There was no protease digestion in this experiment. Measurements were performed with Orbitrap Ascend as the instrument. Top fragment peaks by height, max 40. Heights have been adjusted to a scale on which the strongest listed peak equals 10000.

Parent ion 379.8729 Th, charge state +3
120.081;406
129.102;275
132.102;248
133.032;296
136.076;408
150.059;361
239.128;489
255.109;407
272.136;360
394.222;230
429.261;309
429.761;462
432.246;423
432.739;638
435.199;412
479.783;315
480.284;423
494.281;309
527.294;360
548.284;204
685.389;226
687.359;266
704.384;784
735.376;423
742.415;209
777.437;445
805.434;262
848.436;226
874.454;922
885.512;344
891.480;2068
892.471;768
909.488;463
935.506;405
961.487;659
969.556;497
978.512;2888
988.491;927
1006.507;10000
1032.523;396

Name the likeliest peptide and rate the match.
DRYIRTSNL [0.99]

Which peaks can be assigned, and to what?
132.102 (y1), 136.076 (immonium Y), 255.109 (b2-17), 272.136 (b2), 435.199 (b3), 548.284 (b4), 687.359 (b5-17), 704.384 (b5), 777.437 (a6), 805.434 (b6), 874.454 (b7-18), 892.471 (b7), 978.512 (a8), 988.491 (b8-18), 1006.507 (b8)

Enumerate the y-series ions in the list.
y1.